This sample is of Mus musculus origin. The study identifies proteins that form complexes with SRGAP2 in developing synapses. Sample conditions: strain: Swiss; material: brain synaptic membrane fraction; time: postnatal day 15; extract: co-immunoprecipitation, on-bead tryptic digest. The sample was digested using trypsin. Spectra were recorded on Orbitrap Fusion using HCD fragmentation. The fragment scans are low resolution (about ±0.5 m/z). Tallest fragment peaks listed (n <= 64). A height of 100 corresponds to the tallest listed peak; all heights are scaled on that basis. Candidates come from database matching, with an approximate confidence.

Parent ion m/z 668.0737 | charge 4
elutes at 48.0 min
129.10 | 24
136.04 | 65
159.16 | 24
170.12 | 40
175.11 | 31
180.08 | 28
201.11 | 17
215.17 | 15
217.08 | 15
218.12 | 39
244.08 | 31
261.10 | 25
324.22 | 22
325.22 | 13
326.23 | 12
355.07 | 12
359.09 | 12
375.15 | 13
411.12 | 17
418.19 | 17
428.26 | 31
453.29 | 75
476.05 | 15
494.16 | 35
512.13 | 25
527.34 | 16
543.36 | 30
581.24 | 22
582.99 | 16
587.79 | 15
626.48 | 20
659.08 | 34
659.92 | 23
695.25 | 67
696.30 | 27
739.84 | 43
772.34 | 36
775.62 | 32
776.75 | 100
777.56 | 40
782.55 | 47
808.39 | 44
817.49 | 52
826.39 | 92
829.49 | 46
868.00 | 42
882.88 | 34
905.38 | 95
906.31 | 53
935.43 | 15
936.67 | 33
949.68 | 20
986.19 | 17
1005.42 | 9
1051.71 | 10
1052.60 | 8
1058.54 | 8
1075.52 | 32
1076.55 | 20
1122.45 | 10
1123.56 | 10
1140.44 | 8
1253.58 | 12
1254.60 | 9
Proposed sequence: DAHSTPYYYARPQTLPLNYQDR
P(correct): 0.99
PTMs: none | Elemental formula: C120H173N33O37 | Precursor error: -0.5 ppm | Intensity explained: 51% | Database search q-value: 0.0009 | Precursor neutral mass: 2668.266 Da | Stretches of unproven order: D1-H3, P6-Y7, Y9-Q13, Q20-D21
Fragment ions: y7 = 905.38; b14 2+ = 826.39; y7 2+ = 453.29; y5 = 695.25; imm Y = 136.04; y7 iso1 = 906.31; b14-H2O 2+ = 817.49; y6 = 808.39; y14 2+ = 868.00; b7 = 772.34; b5-H2O = 494.16; b17 3+ = 659.08; b15 2+ = 882.88; b13 2+ = 775.62; y1 = 175.11; y5 iso1 = 696.30; b5 = 512.13; a2 = 159.16; y4 = 581.24; b3 = 324.22; y15 2+ = 949.68; y3 = 418.19; b4 = 411.12; b8 = 935.43